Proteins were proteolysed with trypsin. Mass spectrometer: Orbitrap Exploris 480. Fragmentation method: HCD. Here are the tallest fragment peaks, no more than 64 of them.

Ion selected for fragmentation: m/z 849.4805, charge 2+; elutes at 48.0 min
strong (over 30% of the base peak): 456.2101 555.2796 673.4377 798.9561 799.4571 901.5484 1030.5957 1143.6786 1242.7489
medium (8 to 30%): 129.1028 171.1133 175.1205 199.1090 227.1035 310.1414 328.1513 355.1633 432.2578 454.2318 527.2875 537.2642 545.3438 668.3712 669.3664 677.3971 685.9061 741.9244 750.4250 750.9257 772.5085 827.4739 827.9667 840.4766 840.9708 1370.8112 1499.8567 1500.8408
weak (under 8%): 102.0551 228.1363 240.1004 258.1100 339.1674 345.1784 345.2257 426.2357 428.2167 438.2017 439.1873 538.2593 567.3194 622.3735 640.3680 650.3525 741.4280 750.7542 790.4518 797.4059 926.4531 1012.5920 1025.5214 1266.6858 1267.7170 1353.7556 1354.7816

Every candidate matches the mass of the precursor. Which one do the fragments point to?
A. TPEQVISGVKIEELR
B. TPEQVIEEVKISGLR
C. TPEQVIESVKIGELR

Final answer: B, TPEQVIEEVKISGLR.

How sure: 99%
Peak assignments: [(102.0551, "imm(E)"), (171.1133, "a_2"), (175.1205, "y_1"), (199.1090, "b_2"), (227.1035, "internal PE"), (228.1363, "internal QV"), (240.1004, "internal EQ-H2O"), (258.1100, "internal EQ"), (310.1414, "b_3-H2O"), (328.1513, "b_3"), (345.2257, "y_3"), (355.1633, "internal PEQ"), (428.2167, "a_4"), (432.2578, "y_4"), (438.2017, "b_4-H2O"), (439.1873, "b_4-NH3"), (454.2318, "internal PEQV"), (456.2101, "b_4"), (527.2875, "a_5"), (537.2642, "b_5-H2O"), (538.2593, "b_5-NH3"), (545.3438, "y_5"), (555.2796, "b_5"), (567.3194, "internal PEQVI"), (640.3680, "a_6"), (650.3525, "b_6-H2O"), (668.3712, "b_6"), (673.4377, "y_6"), (677.3971, "y_12-NH3 2+"), (685.9061, "y_12 2+"), (741.4280, "y_13-H2O 2+"), (741.9244, "y_13-NH3 2+"), (750.4250, "y_13 2+"), (750.9257, "y_13 2+ isotope"), (772.5085, "y_7"), (790.4518, "y_14-NH3 2+"), (797.4059, "b_7"), (798.9561, "y_14 2+"), (799.4571, "y_14 2+ isotope"), (840.4766, "precursor-H2O 2+"), (840.9708, "precursor-NH3 2+"), (901.5484, "y_8"), (926.4531, "b_8"), (1012.5920, "y_9-H2O"), (1025.5214, "b_9"), (1030.5957, "y_9"), (1143.6786, "y_10"), (1242.7489, "y_11"), (1266.6858, "b_11"), (1370.8112, "y_12"), (1499.8567, "y_13")]